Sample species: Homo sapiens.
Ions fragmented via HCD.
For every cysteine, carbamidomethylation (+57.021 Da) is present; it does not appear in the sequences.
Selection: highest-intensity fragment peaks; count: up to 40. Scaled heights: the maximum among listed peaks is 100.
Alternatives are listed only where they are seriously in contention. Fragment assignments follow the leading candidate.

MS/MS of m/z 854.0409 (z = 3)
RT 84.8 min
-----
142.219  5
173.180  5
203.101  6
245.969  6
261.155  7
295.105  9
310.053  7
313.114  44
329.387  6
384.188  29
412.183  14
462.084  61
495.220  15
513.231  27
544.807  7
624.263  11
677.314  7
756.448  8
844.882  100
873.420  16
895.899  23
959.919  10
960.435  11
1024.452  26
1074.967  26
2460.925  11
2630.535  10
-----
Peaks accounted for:
y2 +NK 261.155
y6 677.314
y8 +PV 873.420
y15++ 844.882
y17++ +ET 959.919
y18++ +E 1024.452
y19++ +T 1074.967
b3 +(-17.03)-QSN 313.114
b4 +V 412.183
b5 +T 513.231
b3-H2O 295.105
b5-H2O 495.220
b6-H2O 624.263
a4 384.188
Candidate: (-17.03)-QSNVTEETPEGEEHHPVADTENK (prob. 0.90)
PTMs: cyclisation to pyroglutamate on the N-terminus | Calculated mass: 2559.0997 Da | Bonds covered: 8 of 22 | Source protein: SERPINE1 mRNA-binding protein 1 (SERBP1, Q8NC51) | Position in protein: 251-273 | Order taken from the database: Q1-N3, E7-T8, P9-H15, P16-V17, A18-E21, N22-K23